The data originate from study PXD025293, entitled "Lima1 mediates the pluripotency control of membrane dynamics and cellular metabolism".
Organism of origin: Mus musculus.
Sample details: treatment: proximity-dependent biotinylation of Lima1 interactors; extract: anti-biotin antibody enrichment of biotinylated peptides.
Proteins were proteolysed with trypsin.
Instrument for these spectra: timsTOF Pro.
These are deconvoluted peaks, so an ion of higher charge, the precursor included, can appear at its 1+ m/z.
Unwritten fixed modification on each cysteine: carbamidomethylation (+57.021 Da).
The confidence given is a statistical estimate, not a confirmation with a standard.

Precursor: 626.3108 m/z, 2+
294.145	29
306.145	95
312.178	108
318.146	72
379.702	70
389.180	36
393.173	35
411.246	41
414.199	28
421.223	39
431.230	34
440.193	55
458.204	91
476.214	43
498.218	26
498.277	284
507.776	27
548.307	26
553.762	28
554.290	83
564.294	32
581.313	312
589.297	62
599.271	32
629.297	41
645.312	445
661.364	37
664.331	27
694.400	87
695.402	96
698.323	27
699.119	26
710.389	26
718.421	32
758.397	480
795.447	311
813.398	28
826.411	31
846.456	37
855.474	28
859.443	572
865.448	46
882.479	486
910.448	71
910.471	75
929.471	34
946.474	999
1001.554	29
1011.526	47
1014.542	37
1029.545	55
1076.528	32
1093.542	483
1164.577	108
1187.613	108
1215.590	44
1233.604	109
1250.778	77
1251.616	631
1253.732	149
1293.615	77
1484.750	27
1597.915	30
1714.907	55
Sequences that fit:
1) SAFSTIM(ox)SVHR, near certain, 99%
Molecular formula: C53H86N16O17S; Precursor mass error: -0.6 ppm; Cleavages seen: 9 of 10; Taxon: Mus musculus; Precursor neutral mass: 1250.607 Da; Termini: one end was not made by the enzyme; Residues whose order the peaks leave open: H10-R11
Fragment assignments:
mz,ion
306.145,b3+
312.178,y2+
379.702,y6++
393.173,b4+
411.246,y3+
421.223,y7-H2O++
476.214,b5-H2O+
498.277,y4+
581.313,y5-CH4SO+
589.297,b6-H2O+
645.312,y5+
694.400,y6-CH4SO+
758.397,y6+
795.447,y7-CH4SO+
859.443,y7+
882.479,y8-CH4SO+
946.474,y8+
1029.545,y9-CH4SO+
1076.528,y9-NH3+
1093.542,y9+
1164.577,y10+
1251.616,parent+